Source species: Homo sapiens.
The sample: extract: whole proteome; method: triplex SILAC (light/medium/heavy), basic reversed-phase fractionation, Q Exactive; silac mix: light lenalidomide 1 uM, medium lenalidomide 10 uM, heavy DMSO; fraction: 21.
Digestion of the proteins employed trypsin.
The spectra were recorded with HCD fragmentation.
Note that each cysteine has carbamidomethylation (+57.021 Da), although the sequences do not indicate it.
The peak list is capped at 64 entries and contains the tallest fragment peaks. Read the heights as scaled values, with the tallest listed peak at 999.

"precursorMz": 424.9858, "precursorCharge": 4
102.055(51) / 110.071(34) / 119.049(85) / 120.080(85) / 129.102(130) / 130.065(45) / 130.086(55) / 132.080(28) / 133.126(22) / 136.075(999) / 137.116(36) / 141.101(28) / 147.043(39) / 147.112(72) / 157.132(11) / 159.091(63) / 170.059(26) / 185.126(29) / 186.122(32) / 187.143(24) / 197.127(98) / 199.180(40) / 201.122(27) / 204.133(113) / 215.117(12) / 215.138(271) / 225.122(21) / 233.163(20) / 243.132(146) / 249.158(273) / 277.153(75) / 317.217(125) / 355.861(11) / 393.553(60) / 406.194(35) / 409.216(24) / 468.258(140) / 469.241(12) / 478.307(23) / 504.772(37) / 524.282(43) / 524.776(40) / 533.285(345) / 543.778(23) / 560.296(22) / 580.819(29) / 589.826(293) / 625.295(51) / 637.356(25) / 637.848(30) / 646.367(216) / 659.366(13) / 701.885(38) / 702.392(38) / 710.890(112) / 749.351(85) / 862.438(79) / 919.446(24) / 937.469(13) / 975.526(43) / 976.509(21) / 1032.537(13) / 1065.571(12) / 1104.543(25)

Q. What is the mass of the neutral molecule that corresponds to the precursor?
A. A neutral mass of 1695.914 Da follows from (m/z − 1.00728) × 4.

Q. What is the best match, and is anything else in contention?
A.
- YLELLGYRKEDLGK: 99%

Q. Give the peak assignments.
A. imm(E) = 102.055, y1-H2O = 129.102, y1-NH3 = 130.086, imm(Y) = 136.075, y1 = 147.112, y2-H2O = 186.122, y2 = 204.133, int. LE-CO = 215.138, int. LE-H2O = 225.122, int. LE = 243.132, a2 = 249.158, b2 = 277.153, y3 = 317.217, y9 3+ = 355.861, y10 3+ = 393.553, b3 = 406.194, b8 2+ = 504.772, y9-H2O 2+ = 524.282, y9-NH3 2+ = 524.776, y9 2+ = 533.285, y10-H2O 2+ = 580.819, y10 2+ = 589.826, y11 2+ = 646.367, y12-H2O 2+ = 701.885, y12-H2O 2+ isotope = 702.392, y12 2+ = 710.890, y9 = 1065.571